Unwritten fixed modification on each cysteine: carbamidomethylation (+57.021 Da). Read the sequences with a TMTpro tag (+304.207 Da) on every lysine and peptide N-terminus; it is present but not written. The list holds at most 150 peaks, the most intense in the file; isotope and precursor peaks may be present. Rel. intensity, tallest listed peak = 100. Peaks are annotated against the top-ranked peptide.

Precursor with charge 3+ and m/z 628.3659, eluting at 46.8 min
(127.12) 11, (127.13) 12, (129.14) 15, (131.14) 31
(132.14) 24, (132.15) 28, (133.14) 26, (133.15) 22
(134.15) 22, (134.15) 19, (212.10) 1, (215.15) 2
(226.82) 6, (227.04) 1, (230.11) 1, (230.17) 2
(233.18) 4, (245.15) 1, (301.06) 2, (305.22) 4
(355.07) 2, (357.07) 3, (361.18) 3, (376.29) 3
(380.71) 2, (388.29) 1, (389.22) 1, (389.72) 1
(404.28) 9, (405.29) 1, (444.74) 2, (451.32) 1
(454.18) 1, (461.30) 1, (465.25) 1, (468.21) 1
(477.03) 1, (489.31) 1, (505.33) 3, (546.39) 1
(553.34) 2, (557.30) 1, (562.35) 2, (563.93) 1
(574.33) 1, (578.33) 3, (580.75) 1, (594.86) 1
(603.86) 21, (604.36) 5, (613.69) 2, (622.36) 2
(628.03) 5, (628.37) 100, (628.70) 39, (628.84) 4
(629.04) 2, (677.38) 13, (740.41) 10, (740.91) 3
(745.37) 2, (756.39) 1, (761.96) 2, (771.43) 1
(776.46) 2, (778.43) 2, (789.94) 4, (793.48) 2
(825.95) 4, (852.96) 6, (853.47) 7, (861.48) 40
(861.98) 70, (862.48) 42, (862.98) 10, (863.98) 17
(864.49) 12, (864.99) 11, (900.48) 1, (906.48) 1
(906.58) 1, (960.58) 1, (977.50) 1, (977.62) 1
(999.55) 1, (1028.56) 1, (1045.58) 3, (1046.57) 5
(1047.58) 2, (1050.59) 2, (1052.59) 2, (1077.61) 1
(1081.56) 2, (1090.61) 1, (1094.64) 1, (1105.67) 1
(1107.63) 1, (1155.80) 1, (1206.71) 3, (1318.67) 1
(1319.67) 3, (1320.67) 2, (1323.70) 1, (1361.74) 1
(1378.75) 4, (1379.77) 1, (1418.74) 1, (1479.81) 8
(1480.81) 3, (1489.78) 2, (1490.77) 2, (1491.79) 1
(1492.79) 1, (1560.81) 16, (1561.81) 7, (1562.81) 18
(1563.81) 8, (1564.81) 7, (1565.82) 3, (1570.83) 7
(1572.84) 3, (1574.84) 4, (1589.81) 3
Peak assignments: 361.18: y3 +GER | 793.48: y4 +K | 906.58: y5 +L | 977.62: y6 +A | 489.31: y6 2+ | 1105.67: y7 +Q | 553.34: y7 2+ | 1206.71: y8 +T | 603.86: y8 2+ | 1378.75: y10 +GD | 1479.81: y11 +T | 740.41: y11 2+ | 404.28: b1 +V | 505.33: b2 +T | 562.35: b3 +G | 677.38: b4 +D | 778.43: b5 +T | 906.48: b6 +Q | 1090.61: b8 +AL | 761.96: b9 2+ +K | 776.46: y4-NH3 | 960.58: y6-NH3 | 594.86: y8-H2O 2+ | 1361.74: y10-NH3 | 376.29: a1 | 622.36: parent-H2O 3+ | 628.37: parent 3+ | 305.22: intact tag | 127.12: reporter | 127.13: reporter | 129.14: reporter | 131.14: reporter | 132.14: reporter | 132.15: reporter | 133.14: reporter | 133.15: reporter | 134.15: reporter | 134.15: reporter | 405.29: b1 isotope | 604.36: y8 2+ isotope | 628.70: parent 3+ isotope | 629.04: parent 3+ 2nd isotope | 740.91: y11 2+ isotope | 1480.81: y11 isotope
Putative peptide: VTGDTQALKGER, probability 99%
Calculated monoisotopic mass: 1882.0769 Da
Error: -0.6 ppm
Backbone bonds with an ion: 9 of 11
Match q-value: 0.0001
Measured neutral mass: 1882.076 Da
Residues the ladder does not order: G10-R12

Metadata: Proteins were cut into peptides with trypsin. Instrument for these spectra: Orbitrap Fusion Lumos.